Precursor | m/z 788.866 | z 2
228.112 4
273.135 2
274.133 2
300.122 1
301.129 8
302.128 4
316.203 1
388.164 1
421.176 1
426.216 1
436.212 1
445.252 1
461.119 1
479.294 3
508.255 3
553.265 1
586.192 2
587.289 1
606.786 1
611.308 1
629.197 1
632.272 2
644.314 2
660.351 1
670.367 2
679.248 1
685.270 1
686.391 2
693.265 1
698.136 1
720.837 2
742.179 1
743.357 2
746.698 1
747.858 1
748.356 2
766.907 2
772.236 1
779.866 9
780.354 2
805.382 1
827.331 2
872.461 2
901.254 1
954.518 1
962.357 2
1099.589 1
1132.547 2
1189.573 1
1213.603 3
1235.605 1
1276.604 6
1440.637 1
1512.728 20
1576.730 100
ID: HYSGNM[+15.9949]QGLQQAAR
Probability: 90%
Modifications: oxidation on M6 | Chemical formula: C64H101N23O22S | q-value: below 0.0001 | Protein: Thiol-disulfide isomerase and thioredoxin (CCNA_00220, A0A0H3C425) | Residues: 65-78 | Organism: Caulobacter vibrioides | Order taken from the database: H1-Y2, N5-G8, L9-Q10, Q11-R14
Annotated peaks:
a2 273.135
b2 301.129
b3 388.164
y4 445.252
y6 686.391
precursor-H2O²⁺ 779.866
precursor-NH3²⁺ 780.354
y10 1132.547
y11 1189.573
y12 1276.604
precursor 1576.730

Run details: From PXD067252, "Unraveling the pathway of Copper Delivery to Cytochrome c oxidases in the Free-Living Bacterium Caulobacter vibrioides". The sample was taken from Caulobacter vibrioides NA1000. The proteins underwent trypsin digestion. The instrument was timsTOF Pro.